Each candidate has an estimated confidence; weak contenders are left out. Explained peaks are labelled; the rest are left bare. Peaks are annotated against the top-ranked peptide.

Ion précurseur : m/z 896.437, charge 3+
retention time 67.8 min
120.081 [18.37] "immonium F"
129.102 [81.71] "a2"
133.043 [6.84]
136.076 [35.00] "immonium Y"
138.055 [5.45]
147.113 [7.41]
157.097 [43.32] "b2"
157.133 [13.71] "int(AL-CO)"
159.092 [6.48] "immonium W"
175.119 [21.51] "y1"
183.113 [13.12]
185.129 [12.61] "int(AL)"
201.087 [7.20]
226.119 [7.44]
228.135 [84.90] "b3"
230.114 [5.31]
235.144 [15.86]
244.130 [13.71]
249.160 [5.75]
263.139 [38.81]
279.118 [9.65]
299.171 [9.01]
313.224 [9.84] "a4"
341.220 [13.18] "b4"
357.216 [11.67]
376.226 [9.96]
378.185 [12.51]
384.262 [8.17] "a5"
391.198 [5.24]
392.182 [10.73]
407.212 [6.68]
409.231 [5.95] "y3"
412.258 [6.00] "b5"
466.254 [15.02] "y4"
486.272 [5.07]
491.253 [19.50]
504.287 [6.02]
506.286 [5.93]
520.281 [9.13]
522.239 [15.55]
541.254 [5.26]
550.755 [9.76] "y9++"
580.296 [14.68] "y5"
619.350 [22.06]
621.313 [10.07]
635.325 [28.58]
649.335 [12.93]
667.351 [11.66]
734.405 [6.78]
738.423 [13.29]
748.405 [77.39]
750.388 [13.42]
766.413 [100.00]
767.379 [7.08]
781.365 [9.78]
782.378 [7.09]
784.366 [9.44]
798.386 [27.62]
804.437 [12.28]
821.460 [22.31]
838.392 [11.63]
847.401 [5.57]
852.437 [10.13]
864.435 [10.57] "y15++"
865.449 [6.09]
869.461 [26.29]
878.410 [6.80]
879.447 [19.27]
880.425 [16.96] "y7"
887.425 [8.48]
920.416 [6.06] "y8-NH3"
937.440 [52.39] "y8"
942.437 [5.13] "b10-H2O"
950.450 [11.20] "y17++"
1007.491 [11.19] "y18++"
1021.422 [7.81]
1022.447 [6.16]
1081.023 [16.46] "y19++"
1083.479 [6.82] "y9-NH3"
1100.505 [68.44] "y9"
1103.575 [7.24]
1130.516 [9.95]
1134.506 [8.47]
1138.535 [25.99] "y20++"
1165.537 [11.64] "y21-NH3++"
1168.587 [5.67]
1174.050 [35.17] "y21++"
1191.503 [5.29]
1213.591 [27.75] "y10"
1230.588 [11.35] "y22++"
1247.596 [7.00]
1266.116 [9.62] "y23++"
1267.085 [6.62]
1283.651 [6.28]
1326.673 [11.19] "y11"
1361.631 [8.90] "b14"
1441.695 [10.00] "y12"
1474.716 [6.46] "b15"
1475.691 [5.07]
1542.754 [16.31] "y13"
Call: GVALADFNGDGKTDIIYGNWNGPHR
Conf.: near certain, 99%
Runners-up: none
Modifications: none
Molecular formula: C119H175N35O37
Explained intensity: 48%
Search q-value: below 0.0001
Neutral mass: 2686.289 Da

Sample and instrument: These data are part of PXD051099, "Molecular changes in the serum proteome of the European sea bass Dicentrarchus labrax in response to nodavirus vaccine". Organism: Dicentrarchus labrax. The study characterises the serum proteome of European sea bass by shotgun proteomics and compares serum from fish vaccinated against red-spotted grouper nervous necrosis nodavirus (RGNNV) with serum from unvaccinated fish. Sample details: material: blood serum. Protease used: trypsin. Measured on Orbitrap Exploris 480.